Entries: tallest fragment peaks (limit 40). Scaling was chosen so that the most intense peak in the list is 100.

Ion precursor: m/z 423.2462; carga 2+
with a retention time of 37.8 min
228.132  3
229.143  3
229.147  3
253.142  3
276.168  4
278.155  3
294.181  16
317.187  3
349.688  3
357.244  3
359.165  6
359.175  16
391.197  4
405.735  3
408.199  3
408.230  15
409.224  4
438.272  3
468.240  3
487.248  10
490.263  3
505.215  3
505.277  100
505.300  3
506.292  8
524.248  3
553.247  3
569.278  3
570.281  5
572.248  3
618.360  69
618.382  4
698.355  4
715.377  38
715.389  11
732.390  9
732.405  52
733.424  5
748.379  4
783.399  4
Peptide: LNLPNFK
Confidence: 99%
Molecular formula: C40H64N10O10; Monoisotopic mass: 844.4807 Da; Precursor mass error: -3.4 ppm; Matched intensity: 68%; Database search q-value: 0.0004; Neutral mass: 844.478 Da
Annotation:
294.181 → y2
408.230 → y3
505.277 → y4
253.142 → y4(2+)
618.360 → y5
732.405 → y6
228.132 → b2
438.272 → b4
391.197 → y3-NH3
715.377 → y6-NH3

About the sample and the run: The sample analysed here came from Chryseobacterium nematophagum. Conditions of this sample: material: culture supernatant (secreted proteins); genotype: wild type; time: overnight culture; extract: TCA precipitation. Cleaved with trypsin. The measurements were made on timsTOF HT.